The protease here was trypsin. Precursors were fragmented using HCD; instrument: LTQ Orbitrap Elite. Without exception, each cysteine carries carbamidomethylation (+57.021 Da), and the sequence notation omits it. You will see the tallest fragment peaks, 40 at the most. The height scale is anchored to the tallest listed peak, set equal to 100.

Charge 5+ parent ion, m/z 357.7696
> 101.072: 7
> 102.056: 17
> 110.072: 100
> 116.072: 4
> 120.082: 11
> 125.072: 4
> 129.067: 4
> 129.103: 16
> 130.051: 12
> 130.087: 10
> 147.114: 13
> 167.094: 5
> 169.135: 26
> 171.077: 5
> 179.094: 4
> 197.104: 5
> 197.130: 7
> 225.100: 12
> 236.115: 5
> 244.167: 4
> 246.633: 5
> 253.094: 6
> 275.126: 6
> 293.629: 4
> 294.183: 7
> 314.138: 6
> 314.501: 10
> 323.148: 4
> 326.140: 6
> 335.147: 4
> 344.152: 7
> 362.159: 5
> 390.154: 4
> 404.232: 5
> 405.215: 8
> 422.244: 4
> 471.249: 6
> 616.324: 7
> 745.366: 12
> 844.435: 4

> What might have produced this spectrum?
- [+42.0106]-STDHHSHPVEGHQFK - 99%

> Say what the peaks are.
ion	m/z
immonium H	110.072
internal-PV-CO	169.135
a1	102.056
y1-H2O	129.103
y1	147.114
internal-HS	225.100
b1	130.051
y6	745.366
immonium F	120.082
y8+++	314.501
y1-NH3	130.087
y3-NH3	405.215
internal-PV	197.130
immonium Q	101.072
internal-HHS-H2O	344.152
y2	294.183
y5	616.324
y8++	471.249
internal-HH	275.126
internal-DH	253.094
internal-HHS	362.159
y3-H2O	404.232
internal-HS-CO	197.104
internal-GHQ	323.148
y7	844.435
y3	422.244
internal-DHH	390.154

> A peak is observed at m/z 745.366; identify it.
The peak at m/z 745.366 is the ion y6, which here means the last 6 residues (EGHQFK), charge 1+.

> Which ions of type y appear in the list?
y1, y2, y3, y5, y6, y7 and y8.

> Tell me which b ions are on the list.
b1.